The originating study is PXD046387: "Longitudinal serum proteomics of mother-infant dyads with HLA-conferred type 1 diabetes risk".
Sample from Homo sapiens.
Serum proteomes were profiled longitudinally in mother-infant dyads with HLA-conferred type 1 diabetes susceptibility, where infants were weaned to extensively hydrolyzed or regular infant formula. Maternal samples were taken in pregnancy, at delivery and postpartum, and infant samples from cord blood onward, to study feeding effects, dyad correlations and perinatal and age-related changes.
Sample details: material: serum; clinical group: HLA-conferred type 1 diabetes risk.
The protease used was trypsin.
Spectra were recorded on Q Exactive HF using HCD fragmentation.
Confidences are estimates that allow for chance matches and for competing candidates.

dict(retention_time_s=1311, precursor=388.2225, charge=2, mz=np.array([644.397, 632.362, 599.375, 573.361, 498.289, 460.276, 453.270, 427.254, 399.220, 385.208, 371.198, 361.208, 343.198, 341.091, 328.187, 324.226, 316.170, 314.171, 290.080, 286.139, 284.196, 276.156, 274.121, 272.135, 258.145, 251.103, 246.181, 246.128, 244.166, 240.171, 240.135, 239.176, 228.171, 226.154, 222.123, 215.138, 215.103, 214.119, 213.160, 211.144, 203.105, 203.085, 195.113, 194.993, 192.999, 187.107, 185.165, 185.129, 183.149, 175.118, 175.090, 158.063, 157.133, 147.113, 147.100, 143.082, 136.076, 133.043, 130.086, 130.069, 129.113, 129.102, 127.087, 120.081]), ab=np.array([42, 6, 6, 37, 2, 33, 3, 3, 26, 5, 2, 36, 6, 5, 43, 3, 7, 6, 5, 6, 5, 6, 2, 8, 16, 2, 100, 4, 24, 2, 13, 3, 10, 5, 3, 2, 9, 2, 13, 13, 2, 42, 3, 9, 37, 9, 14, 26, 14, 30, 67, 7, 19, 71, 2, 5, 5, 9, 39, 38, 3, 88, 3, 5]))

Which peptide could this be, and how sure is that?
MAIVDVK
Match confidence: 99%
Lower-ranked matches: none close

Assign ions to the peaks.
* 147.113 = y1 +K
* 246.181 = y2 +V
* 361.208 = y3 +D
* 460.276 = y4 +V
* 573.361 = y5 +I
* 644.397 = y6 +A
* 203.085 = b2 +MA
* 316.170 = b3 +I
* 129.102 = y1-H2O
* 130.086 = y1-NH3
* 228.171 = y2-H2O
* 343.198 = y3-H2O
* 175.090 = a2
* 157.133 = internal AI-CO
* 185.129 = internal AI
* 185.165 = internal IV-CO
* 187.107 = internal VD-CO
* 213.160 = internal IV
* 215.103 = internal VD
* 284.196 = internal AIV
* 314.171 = internal VDV
* 328.187 = internal IVD
* 427.254 = internal IVDV

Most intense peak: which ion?
Ion y2 is the peak at m/z 246.181: the last 2 residues (VK), charge 1+.